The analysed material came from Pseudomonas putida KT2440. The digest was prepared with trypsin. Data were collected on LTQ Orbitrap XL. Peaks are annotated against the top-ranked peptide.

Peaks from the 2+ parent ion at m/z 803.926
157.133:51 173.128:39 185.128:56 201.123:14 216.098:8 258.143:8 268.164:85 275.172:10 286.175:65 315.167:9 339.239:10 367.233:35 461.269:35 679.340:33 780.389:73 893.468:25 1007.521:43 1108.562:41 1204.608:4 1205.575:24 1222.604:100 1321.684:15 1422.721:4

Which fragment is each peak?
157.133	a2
173.128	int(TV-28)
185.128	b2
201.123	int(TV)
216.098	int(NT)
258.143	y2-17
268.164	b3-18
275.172	y2
286.175	b3
315.167	int(TVN)
367.233	b4-18
461.269	y4
679.340	y6
780.389	y7
893.468	y8
1007.521	y9
1108.562	y10
1204.608	y11-18
1205.575	y11-17
1222.604	y11
1321.684	y12
1422.721	y13

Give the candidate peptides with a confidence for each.
ALTVNTNITSMSVQK
Est. probability: 0.99

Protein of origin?
Flagellin (fliC, Q88ES5), residues 2 to 16.

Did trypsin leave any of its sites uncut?
Missed sites: 0.

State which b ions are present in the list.
b2 and b3.

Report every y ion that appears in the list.
y2, y4, y6, y7, y8, y9, y10, y11, y12 and y13.